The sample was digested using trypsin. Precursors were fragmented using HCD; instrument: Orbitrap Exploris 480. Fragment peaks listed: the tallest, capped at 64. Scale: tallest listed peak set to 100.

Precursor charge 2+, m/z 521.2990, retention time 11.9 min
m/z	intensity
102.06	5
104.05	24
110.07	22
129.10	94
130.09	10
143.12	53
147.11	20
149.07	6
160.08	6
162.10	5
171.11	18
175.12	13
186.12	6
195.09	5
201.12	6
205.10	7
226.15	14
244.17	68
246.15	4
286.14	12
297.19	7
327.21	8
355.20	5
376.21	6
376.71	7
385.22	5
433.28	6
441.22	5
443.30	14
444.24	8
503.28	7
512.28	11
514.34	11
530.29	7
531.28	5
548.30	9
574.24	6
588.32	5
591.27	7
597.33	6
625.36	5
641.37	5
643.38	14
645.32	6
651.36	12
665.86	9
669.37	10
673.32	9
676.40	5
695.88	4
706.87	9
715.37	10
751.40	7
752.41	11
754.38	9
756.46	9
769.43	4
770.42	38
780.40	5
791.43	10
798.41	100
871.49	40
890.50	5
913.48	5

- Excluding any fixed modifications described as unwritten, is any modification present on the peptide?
  Nope.

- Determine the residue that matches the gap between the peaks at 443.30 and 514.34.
  They sit 71.04 apart, and that matches alanine (A) (residue mass 71.04).

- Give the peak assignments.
  102.06 (imm(E)) | 129.10 (y1-H2O) | 130.09 (y1-NH3) | 143.12 (a2) | 147.11 (y1) | 171.11 (b2) | 286.14 (b3) | 297.19 (int PAK) | 443.30 (y4) | 514.34 (y5) | 625.36 (y6-H2O) | 643.38 (y6) | 756.46 (y7) | 871.49 (y8)

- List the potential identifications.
  AVDLEAPAKK (prob. 99%)

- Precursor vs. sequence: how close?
  Theoretical m/z 521.3006; mass error -3.0 ppm.

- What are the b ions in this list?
  b2 and b3.